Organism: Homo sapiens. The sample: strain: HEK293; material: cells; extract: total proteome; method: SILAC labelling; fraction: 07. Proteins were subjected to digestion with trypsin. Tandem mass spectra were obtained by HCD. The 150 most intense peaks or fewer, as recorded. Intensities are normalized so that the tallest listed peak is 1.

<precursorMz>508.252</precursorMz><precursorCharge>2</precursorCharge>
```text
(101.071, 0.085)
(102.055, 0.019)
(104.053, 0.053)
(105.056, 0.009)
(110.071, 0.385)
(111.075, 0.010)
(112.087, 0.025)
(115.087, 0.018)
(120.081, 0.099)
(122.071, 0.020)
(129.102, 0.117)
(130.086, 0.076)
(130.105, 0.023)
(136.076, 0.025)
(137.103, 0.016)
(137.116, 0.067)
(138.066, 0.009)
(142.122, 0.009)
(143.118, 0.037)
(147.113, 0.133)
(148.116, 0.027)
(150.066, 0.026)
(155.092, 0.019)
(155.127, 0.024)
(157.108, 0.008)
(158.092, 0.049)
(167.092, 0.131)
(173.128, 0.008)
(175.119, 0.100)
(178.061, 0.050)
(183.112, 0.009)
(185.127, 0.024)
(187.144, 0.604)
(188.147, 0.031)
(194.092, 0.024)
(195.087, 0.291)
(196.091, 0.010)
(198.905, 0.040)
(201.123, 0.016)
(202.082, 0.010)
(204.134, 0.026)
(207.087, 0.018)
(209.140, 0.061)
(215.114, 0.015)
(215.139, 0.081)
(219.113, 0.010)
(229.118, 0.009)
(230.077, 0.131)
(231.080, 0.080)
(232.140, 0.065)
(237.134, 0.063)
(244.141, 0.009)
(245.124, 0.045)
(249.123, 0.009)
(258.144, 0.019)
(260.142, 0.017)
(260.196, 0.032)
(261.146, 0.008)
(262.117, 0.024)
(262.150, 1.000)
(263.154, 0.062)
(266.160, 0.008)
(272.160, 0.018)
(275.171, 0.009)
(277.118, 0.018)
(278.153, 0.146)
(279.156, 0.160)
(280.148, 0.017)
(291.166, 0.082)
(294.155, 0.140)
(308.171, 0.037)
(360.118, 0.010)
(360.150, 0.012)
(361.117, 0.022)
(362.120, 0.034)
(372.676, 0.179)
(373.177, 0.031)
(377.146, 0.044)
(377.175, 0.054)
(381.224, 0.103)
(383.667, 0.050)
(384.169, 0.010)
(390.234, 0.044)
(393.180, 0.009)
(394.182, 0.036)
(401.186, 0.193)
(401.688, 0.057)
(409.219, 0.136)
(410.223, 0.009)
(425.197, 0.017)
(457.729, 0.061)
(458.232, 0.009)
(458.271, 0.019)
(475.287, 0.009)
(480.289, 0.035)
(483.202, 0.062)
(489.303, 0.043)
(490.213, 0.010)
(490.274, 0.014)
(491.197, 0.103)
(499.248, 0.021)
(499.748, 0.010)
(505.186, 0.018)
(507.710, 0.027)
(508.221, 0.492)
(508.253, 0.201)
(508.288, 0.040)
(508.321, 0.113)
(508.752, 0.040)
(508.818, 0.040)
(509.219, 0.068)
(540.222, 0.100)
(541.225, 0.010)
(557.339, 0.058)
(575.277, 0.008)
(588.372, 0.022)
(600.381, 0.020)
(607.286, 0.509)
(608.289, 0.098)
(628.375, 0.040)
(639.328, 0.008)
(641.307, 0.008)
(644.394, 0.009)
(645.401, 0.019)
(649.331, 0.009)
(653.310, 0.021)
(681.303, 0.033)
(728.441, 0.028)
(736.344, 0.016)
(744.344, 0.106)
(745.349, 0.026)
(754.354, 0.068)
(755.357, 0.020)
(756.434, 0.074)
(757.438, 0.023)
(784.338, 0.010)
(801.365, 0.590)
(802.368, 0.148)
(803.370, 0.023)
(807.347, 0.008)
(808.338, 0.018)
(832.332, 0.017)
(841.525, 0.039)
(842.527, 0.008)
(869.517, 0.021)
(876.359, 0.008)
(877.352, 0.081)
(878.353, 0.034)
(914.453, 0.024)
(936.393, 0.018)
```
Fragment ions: 104.053 immonium M, 105.056 immonium M isotope, 110.071 immonium H, 111.075 immonium H isotope, 112.087 immonium R-NH3, 157.108 y1-H2O, 158.092 y1-NH3, 167.092 internal-GH-CO, 175.119 y1, 187.144 a2, 188.147 a2 isotope, 195.087 internal-GH, 196.091 internal-GH isotope, 209.140 internal-HV-CO, 215.139 b2, 237.134 internal-HV, 244.141 y2-H2O, 245.124 y2-NH3, 262.150 y2, 263.154 y2 isotope, 272.160 b3, 294.155 internal-GHV, 308.171 internal-LGH, 360.150 y3-NH3, 372.676 y6++, 373.177 y6++ isotope, 377.175 y3, 381.224 a4, 401.186 y7++, 401.688 y7++ isotope, 409.219 b4, 410.223 b4 isotope, 425.197 internal-GHVM, 457.729 y8++, 458.232 y8++ isotope, 483.202 internal-HVMD, 490.274 b5-H2O, 499.248 precursor-H2O++, 499.748 precursor-H2O++ isotope, 508.253 precursor++, 508.752 precursor++ isotope, 607.286 y5, 608.289 y5 isotope, 639.328 b6, 736.344 b7-H2O, 744.344 y6, 745.349 y6 isotope, 754.354 b7, 755.357 b7 isotope, 784.338 y7-NH3, 801.365 y7, 802.368 y7 isotope, 803.370 y7 2nd isotope, 914.453 y8
Top candidate: TLGHVMDSR (firm)
Modifications: none
Molecular formula: C41H70N14O14S
Calculated monoisotopic mass: 1014.4917 Da
Matched intensity: 61%
Bonds covered: 7 of 8
Neutral mass: 1014.489 Da
Residues whose order the peaks leave open: V5-M6